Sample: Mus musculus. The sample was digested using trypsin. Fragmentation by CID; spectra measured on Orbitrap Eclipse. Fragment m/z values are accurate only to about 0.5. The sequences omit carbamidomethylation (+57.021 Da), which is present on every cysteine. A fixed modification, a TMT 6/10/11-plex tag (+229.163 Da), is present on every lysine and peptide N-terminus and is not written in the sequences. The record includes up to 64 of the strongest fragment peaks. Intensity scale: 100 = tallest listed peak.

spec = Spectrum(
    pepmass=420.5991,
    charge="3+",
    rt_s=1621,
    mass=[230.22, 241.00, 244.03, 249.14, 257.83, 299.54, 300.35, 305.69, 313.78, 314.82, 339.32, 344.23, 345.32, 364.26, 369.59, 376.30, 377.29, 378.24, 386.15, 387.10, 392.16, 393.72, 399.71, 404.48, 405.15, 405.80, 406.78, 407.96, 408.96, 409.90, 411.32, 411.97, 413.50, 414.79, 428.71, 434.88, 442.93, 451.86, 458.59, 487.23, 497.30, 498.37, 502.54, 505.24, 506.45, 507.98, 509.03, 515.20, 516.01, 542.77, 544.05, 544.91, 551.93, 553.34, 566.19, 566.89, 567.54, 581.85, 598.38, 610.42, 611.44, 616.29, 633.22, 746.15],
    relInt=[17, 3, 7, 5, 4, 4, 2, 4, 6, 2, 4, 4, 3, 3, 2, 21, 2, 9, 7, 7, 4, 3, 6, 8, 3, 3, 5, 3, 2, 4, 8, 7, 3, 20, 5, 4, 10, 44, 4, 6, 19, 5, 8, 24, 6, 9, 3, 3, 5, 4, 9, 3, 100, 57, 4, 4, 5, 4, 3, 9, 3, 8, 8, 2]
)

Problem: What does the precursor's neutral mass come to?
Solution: The m/z less the proton mass (1.00728), all multiplied by 3, is 1258.775 Da.

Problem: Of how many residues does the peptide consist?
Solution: 8 amino acid residues.

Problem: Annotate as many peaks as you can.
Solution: 376.30 y1, 633.22 y4, 386.15 b1, 442.93 b7++, 616.29 y4-NH3, 497.30 b3-NH3, 414.79 precursor-H2O+++, 377.29 y1 isotope, 498.37 b3-NH3 isotope

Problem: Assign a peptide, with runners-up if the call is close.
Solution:
* RGAIEGAK: 98%